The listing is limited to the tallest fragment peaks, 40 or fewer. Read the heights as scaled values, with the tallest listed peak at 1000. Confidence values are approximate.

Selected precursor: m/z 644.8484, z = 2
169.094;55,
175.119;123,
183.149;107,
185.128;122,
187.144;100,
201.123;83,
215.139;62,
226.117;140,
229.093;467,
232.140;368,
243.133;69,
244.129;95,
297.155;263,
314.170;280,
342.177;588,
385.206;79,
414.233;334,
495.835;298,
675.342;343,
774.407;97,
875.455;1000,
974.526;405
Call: no reliable match
Measured neutral mass: 1287.682 Da

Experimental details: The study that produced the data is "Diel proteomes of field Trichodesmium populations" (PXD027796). Hand-picked colonies rinsed in filtered seawater, collected on 0.2 µm filters and flash frozen; SDS protein extraction, tube-gel trypsin digestion; 4 h C18 nanoLC gradient on a Q Exactive HF, MS1 m/z 380-1280, data-dependent acquisition. Recorded for this sample: organism: Trichodesmium; material: colonies of mixed morphology; setting: open ocean surface, subtropical Atlantic; extract: SDS protein extract, tryptic digest. Proteolysis was carried out with trypsin. Acquired on Q Exactive HF.